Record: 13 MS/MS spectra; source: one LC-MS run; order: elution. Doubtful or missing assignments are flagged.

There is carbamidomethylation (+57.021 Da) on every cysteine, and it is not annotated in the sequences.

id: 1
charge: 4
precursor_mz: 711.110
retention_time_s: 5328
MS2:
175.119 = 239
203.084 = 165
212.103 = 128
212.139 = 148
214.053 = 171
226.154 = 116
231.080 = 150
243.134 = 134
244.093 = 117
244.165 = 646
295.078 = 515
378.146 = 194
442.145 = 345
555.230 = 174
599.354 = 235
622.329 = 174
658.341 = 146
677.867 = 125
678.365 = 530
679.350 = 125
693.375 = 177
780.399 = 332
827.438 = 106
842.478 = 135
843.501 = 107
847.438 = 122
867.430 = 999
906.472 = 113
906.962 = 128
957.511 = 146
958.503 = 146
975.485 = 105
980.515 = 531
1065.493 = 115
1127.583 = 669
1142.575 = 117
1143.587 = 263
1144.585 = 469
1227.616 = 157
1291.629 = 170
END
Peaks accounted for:
- y(2)-H2O, 226.154
- y(2), 244.165
- b(6), 658.341
- y(16)²⁺, 827.438
- y(18)²⁺, 906.472
Call: VSKDEVQNEGTAAEADSPLKEDGLLPK picked at isotope +1, probability 0.55

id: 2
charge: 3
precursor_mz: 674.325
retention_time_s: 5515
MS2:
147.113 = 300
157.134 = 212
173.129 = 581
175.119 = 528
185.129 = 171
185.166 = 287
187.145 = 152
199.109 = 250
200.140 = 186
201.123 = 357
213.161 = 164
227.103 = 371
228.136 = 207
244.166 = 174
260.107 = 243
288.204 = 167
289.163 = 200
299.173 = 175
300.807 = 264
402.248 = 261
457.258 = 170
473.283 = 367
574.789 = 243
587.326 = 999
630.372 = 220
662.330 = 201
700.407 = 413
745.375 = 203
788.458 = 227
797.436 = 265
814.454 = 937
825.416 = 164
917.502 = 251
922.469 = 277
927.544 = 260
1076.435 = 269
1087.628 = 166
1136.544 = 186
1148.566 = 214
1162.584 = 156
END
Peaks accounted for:
- internal AI-CO, 157.134
- a(2), 173.129
- y(1), 175.119
- internal AI, 185.129
- internal LN-CO, 200.140
- b(2), 201.123
- internal LN, 228.136
- y(2), 289.163
- internal LNA, 299.173
- y(3), 402.248
- y(4), 473.283
- y(5), 587.326
- y(6), 700.407
- y(7)-NH3, 797.436
- y(7), 814.454
- y(8), 927.544
- b(11)-H2O, 1076.435
Call: LSGGM[Oxidation]SEEDATLNLNAINR, probability 0.99

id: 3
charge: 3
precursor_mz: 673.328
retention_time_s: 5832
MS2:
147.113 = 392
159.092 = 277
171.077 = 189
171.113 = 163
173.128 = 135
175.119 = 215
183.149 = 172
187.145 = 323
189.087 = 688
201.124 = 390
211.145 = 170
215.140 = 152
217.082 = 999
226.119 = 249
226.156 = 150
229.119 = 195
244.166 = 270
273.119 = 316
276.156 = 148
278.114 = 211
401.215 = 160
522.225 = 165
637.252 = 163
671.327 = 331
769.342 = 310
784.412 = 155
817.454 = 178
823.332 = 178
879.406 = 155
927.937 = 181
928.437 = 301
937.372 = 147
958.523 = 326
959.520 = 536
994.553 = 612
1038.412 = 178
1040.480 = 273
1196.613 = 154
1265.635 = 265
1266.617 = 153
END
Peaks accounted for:
- y(1), 147.113
- a(2), 189.087
- b(2), 217.082
- y(6), 671.327
- y(7), 784.412
- y(9), 994.553
- y(11), 1196.613
Call: SEVDLYNSDPLICHAGVK picked at isotope +1, probability 0.90

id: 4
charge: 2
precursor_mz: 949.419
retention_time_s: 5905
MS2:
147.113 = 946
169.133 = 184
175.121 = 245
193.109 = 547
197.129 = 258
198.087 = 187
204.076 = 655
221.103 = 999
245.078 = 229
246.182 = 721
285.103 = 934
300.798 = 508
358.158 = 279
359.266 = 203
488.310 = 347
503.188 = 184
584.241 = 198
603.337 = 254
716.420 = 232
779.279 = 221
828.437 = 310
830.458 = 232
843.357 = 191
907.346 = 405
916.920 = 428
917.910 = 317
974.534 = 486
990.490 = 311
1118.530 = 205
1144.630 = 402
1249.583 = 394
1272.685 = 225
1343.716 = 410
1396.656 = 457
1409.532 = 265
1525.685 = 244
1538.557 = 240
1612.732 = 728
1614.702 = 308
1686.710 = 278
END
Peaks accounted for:
- y(1), 147.113
- b(2)-CH4SO, 221.103
- internal DE, 245.078
- y(2), 246.182
- b(2), 285.103
- internal LDE, 358.158
- y(3), 359.266
- y(4), 488.310
- internal CNLD, 503.188
- b(5)-CH4SO, 584.241
- y(5), 603.337
- y(6), 716.420
- b(6), 779.279
- y(7), 830.458
- b(7), 907.346
- precursor-CH4SO²⁺, 916.920
- y(8), 990.490
- y(9), 1118.530
- y(10), 1249.583
- y(11), 1396.656
- b(11), 1409.532
- y(12), 1525.685
- b(12), 1538.557
- y(13), 1612.732
Call: HM[Oxidation]SEFMQCNLDELVK picked at isotope +1, probability 0.98

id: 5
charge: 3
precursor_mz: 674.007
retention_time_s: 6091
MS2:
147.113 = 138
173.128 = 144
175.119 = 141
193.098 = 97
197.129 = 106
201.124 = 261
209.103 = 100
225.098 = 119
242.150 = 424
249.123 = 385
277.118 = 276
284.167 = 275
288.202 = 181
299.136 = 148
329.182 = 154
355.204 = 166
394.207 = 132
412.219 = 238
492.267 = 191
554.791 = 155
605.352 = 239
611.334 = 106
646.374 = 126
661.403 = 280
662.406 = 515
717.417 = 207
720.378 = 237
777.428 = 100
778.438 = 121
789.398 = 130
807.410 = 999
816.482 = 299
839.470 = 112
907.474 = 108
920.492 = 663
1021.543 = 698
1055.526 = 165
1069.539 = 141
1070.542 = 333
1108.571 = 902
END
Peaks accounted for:
- y(1), 147.113
- y(4)-NH3²⁺, 201.124
- b(2), 225.098
- y(6), 646.374
- y(7), 717.417
- y(8), 816.482
Call: SHGGFSSTQDTVVALDALSK, probability 0.85

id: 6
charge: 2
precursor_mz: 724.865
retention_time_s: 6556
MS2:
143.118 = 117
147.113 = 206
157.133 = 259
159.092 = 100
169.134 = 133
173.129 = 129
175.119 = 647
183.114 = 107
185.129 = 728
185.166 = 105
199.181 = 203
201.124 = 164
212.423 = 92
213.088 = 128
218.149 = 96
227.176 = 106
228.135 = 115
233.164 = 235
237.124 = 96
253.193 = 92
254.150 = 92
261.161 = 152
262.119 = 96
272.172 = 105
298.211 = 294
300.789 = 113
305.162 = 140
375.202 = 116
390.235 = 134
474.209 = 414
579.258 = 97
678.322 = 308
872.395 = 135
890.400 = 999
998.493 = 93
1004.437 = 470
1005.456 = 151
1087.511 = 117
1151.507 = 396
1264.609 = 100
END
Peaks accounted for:
- a(2), 157.133
- W immonium, 159.092
- y(1), 175.119
- b(2), 185.129
- internal PD, 213.088
- internal LF-CO, 233.164
- internal LF, 261.161
- internal FN, 262.119
- b(3), 298.211
- internal LFN, 375.202
- y(3)-H2O, 474.209
- y(4), 579.258
- y(5), 678.322
- y(7)-H2O, 872.395
- y(7), 890.400
- y(8), 1004.437
- y(9), 1151.507
- y(10), 1264.609
Call: LALFNPDVSW[Oxidation]DR, probability 0.70

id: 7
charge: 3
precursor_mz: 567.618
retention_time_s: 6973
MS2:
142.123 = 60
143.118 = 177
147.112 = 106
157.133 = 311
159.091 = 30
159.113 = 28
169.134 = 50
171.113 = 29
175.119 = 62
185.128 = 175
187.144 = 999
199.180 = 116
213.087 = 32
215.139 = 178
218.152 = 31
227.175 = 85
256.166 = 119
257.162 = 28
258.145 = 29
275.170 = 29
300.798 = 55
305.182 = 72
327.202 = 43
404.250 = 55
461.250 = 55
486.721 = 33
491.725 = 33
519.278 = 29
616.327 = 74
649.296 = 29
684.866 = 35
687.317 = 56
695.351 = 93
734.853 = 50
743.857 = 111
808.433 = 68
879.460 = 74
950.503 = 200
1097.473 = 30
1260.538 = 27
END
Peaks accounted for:
- y(1), 147.112
- a(2), 187.144
- internal II-CO, 199.180
- internal PD, 213.087
- b(2), 215.139
- y(2), 218.152
- internal II, 227.175
- internal VSA, 258.145
- y(3), 305.182
- y(4), 404.250
- y(5), 519.278
- y(6), 616.327
- y(12)²⁺, 687.317
- y(13)-H2O²⁺, 734.853
- y(13)²⁺, 743.857
- y(10), 1097.473
- y(11), 1260.538
Call: TIILYDTNLPDVSAK plus a calcium ion in place of two protons (+37.947 Da), site not determined, probability 0.90

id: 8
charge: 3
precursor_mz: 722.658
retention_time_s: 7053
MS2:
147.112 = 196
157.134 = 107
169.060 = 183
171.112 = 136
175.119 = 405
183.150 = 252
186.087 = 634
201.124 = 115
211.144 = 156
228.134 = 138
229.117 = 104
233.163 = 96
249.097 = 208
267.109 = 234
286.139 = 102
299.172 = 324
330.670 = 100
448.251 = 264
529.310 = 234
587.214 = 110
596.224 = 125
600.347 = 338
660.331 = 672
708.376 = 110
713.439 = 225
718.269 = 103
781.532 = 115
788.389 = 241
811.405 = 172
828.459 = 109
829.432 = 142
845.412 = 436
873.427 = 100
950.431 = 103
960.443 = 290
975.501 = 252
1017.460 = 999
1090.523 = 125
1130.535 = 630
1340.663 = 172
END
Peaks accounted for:
- y(1), 175.119
- y(4)-NH3²⁺, 228.134
- b(2)-H2O, 249.097
- b(2), 267.109
- y(5), 529.310
- b(10)-H2O²⁺, 587.214
- b(10)²⁺, 596.224
- y(6), 600.347
- b(12)-H2O²⁺, 718.269
- y(8), 828.459
- y(17)²⁺, 950.431
Call: EHINLGCDVDFDIAGPSIR + a calcium ion in place of two protons (+37.947 Da) (site open), probability 0.40

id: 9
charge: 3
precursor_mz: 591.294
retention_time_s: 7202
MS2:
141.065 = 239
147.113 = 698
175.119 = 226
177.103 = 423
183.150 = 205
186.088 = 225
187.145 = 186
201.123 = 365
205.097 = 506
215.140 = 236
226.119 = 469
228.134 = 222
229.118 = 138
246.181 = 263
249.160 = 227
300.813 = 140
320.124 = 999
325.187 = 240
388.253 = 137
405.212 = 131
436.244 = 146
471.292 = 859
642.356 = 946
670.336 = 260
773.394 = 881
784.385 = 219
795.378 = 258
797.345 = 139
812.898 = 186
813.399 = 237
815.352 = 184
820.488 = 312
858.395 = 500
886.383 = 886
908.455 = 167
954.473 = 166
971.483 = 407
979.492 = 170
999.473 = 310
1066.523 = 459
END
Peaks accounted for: no ion series assigned
Call: unassigned

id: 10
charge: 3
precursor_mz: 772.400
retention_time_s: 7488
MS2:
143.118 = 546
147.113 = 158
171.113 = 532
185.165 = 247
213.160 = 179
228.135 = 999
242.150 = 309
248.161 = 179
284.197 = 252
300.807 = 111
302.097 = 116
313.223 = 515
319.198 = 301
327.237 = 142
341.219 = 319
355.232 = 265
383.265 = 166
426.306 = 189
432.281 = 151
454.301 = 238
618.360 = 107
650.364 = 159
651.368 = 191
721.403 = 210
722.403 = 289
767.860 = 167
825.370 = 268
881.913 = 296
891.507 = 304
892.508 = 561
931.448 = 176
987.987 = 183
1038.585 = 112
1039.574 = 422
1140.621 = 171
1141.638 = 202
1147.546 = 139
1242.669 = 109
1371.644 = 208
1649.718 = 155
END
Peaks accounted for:
- a(2), 143.118
- y(1), 147.113
- b(2), 171.113
- internal LV-CO, 185.165
- internal LV, 213.160
- b(3), 228.135
- internal AGL, 242.150
- y(2), 248.161
- internal GLL, 284.197
- a(4), 313.223
- y(3), 319.198
- b(4), 341.219
- internal AGLL, 355.232
- internal GLLV, 383.265
- a(5), 426.306
- y(4), 432.281
- b(5), 454.301
- y(5), 618.360
- y(12)²⁺, 767.860
- y(13)²⁺, 825.370
- y(14)²⁺, 881.913
- y(15)²⁺, 931.448
- y(16)²⁺, 987.987
- y(9), 1147.546
- y(11), 1371.644
Call: VAGLLVLN[Deamidated]YSHDYNHWLATK, probability 0.99

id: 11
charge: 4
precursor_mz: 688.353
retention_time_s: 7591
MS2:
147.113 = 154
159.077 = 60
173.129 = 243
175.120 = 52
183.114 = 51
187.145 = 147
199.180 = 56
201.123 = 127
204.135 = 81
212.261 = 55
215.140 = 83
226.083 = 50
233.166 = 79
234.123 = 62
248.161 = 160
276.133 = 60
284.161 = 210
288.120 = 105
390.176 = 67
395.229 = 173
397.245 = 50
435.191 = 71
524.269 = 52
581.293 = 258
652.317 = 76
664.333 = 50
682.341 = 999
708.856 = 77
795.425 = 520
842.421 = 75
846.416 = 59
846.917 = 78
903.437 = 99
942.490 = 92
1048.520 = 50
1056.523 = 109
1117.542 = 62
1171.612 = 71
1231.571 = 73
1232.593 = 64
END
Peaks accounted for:
- y(1), 147.113
- internal TG, 159.077
- a(2), 173.129
- b(2)-H2O, 183.114
- internal TI-CO, 187.145
- b(2), 201.123
- internal TI, 215.140
- y(2), 248.161
- internal FQ, 276.133
- b(3)-H2O, 284.161
- internal TGE, 288.120
- internal FQN, 390.176
- y(3), 395.229
- b(4)-H2O, 397.245
- y(4), 524.269
- y(5), 581.293
- b(12)²⁺, 652.317
- y(6)-H2O, 664.333
- y(6), 682.341
- b(13)²⁺, 708.856
- y(7), 795.425
- b(15)²⁺, 846.416
- b(15)²⁺ M+1, 846.917
- b(16)²⁺, 903.437
- y(8), 942.490
- y(9), 1056.523
Call: LSTICPGHVHSNIFQNFITGEFTK picked at isotope +3, probability 0.90

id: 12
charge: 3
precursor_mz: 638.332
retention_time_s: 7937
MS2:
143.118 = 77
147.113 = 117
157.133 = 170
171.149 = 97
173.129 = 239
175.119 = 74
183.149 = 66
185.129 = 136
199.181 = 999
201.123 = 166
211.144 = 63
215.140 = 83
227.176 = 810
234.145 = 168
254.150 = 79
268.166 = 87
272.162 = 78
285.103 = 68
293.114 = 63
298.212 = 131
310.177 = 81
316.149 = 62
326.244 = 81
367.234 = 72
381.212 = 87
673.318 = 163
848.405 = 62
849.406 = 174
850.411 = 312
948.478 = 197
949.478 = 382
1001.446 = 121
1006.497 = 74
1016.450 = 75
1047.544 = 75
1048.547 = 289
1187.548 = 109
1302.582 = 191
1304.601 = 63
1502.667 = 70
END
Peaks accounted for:
- y(1), 147.113
- internal IA-CO, 157.133
- internal LS-CO, 173.129
- internal IA, 185.129
- a(2), 199.181
- internal LS, 201.123
- b(2), 227.176
- y(2), 234.145
- internal ALS-H2O, 254.150
- internal ALS, 272.162
- b(3), 298.212
- internal SID, 316.149
- y(8), 1001.446
- y(10), 1187.548
- y(11), 1302.582
Call: LIALSIDSVED[Dehydrated]HFAWSK, probability 0.60; LIALSIDSVE[Dehydrated]DHFAWSK, probability 0.15
The peaks do not settle the modification site.

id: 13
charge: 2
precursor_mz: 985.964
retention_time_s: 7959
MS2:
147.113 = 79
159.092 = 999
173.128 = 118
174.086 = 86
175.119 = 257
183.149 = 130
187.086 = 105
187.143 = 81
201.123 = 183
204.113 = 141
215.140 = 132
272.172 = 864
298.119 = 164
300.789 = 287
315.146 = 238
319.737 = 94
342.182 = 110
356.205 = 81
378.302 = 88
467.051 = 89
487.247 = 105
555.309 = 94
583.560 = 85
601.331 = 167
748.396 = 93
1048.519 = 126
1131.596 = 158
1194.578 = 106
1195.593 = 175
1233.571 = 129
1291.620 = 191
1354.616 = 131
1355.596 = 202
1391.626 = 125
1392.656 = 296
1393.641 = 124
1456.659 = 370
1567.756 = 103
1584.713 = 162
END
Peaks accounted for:
- W immonium, 159.092
- a(2), 173.128
- y(1), 175.119
- b(2), 201.123
- y(2), 272.172
- internal WQ, 315.146
- y(5), 601.331
- y(6), 748.396
- y(10), 1194.578
- y(11), 1354.616
Call: SLWQTCGELM[Oxidation]FSLEPR picked at isotope +1, probability 0.90

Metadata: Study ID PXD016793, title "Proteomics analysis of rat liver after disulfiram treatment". The analysed material came from Rattus norvegicus. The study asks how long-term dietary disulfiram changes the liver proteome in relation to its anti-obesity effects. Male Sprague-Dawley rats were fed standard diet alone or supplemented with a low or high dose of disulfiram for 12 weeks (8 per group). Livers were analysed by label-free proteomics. Sample conditions: strain: Sprague-Dawley; material: liver; treatment: none (standard diet alone); dose: 0 mg/kg body weight; medium: standard diet; time: 12 weeks. Proteins were subjected to digestion with trypsin. Instrument used: Q Exactive. Fragmentation used: HCD.